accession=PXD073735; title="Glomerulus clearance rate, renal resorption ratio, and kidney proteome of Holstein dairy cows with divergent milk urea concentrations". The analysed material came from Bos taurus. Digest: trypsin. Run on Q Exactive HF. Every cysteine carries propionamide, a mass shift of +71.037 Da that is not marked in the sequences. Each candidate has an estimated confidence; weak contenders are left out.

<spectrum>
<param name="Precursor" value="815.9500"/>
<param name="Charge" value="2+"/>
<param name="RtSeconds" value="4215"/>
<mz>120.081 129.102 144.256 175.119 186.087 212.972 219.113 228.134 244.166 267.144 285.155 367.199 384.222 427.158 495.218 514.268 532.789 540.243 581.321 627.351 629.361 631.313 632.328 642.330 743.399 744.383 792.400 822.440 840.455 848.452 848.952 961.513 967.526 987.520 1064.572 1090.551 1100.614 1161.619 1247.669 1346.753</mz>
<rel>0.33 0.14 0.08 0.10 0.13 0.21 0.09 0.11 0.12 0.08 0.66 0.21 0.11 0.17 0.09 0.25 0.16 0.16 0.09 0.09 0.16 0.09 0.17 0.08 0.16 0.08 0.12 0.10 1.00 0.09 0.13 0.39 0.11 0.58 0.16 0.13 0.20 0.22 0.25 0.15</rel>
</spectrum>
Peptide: QGVVFIFPGGPGGLASK
Match confidence: very high
Elemental formula: C77H119N19O20
Theoretical neutral mass: 1629.8879 Da
Error: -1.5 ppm
Bond coverage: 8 of 16
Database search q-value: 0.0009
Protein: Integrin alpha-5 (ITGA5, Q27977)
Species: Bos taurus
Precursor neutral mass: 1629.885 Da
Order not shown by the fragments: Q1-G2, P11-K17
Matched peaks: 629.361 -> y7+, 743.399 -> y9+, 840.455 -> y10+, 987.520 -> y11+, 1100.614 -> y12+, 1247.669 -> y13+, 1346.753 -> y14+, 186.087 -> b2+, 285.155 -> b3+, 384.222 -> b4+, 129.102 -> y1-H2O+, 822.440 -> y10-H2O+, 267.144 -> b3-H2O+, 367.199 -> b4-NH3+, 514.268 -> b5-NH3+, 627.351 -> b6-NH3+, 228.134 -> internal GGL, 120.081 -> immonium F